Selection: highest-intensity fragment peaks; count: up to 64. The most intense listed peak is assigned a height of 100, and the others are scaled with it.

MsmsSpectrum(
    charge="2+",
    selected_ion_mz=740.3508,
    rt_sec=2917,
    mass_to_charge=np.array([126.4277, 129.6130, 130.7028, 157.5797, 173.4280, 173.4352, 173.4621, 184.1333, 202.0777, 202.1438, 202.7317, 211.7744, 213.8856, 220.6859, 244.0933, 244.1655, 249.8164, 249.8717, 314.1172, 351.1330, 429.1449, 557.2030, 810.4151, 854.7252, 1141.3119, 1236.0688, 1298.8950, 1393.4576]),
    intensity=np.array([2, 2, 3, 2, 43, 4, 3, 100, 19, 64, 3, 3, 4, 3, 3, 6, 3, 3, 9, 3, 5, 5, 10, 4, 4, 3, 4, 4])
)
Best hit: [Gln->pyro-Glu]-QAMDQIAGGFFSPK [fairly confident, 90%]
Mods: cyclisation to pyroglutamate on the N-terminus | Formula: C67H98N16O20S | Monoisotopic mass: 1478.6864 Da | Precursor error: +0.4 ppm | Matched intensity: 11% | Bond coverage: 5 of 13 | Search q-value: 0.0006 | From protein: Alpha-1,4 glucan phosphorylase (pygma, A0A1S3L2W8) | Residues: 742-755 | Organism: Salmo salar | Neutral mass: 1478.687 Da | Residues whose order the peaks leave open: Q1-M3, A7-S12, P13-K14
Peak annotations: {"244.17": "y_2 +PK", "810.42": "y_8", "314.12": "b_3 +[Gln->pyro-Glu]-QAM", "429.14": "b_4 +D", "557.20": "b_5 +Q"}

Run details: Peptides were produced with trypsin as the protease. Mass spectrometer: Orbitrap Fusion. Fragmentation method: HCD.